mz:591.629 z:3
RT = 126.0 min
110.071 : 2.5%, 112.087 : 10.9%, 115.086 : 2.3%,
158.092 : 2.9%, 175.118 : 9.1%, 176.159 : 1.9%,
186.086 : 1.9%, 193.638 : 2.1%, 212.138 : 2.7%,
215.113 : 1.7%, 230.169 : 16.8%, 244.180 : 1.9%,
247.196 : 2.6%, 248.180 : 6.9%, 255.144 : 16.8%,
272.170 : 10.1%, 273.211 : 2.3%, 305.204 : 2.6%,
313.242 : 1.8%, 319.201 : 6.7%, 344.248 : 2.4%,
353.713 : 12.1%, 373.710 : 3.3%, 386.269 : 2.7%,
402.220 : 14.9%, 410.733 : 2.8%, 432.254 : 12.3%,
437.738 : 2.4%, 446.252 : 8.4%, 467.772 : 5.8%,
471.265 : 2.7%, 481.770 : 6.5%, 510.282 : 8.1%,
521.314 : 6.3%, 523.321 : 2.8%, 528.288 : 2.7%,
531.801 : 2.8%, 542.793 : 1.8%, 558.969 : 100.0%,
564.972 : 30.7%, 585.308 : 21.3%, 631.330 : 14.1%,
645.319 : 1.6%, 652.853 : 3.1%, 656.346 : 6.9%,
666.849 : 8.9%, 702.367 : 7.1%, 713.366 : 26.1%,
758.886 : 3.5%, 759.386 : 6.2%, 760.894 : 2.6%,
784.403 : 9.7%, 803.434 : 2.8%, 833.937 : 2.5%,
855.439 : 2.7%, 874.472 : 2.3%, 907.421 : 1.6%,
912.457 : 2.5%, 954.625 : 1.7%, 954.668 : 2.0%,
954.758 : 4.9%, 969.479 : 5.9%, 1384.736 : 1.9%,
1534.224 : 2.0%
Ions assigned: 175.12 = y1 +R, 272.17 = y2 +P, 471.27 = y5 +GAA, 528.29 = y6 +G, 585.31 = y7 +G, 656.35 = y8 +A, 713.37 = y9 +G, 784.40 = y10 +A, 855.44 = y11 +A, 912.46 = y12 +G, 969.48 = y13 +G, 386.27 = b1 +(tmt)-R, 193.64 = b1++, 319.20 = b4++ +PGP, 158.09 = y1-NH3, 255.14 = y2-NH3, 645.32 = y17-H3PO4++, 523.32 = b3-NH3, 353.71 = b5-H3PO4++, 410.73 = b7-H3PO4++, 446.25 = b8-H3PO4++, 481.77 = b9-H3PO4++, 510.28 = b10-H3PO4++, 631.33 = b14-H3PO4++, 666.85 = b15-H3PO4++, 702.37 = b16-H3PO4++, 558.97 = precursor-H3PO4+++, 186.09 = int GGA, 112.09 = imm R-NH3, 230.17 = tag ion
Best candidate: (tmt)-RPGPS(ph)GGAAGAGGGAAPR
Posterior probability: 0.99
Mods: a TMT 6/10/11-plex tag on the N-terminus and phosphorylation on S5 | Chemical formula: C67[13C]4H119N25[15N]O25P | Matched intensity: 69% | Bond coverage: 13 of 17 | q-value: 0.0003 | Precursor neutral mass: 1771.865 Da

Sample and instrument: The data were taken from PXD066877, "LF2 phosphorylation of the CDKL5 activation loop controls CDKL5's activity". This sample is of Chlamydomonas reinhardtii origin. Proteolysis was carried out with trypsin. How were the ions fragmented? By HCD.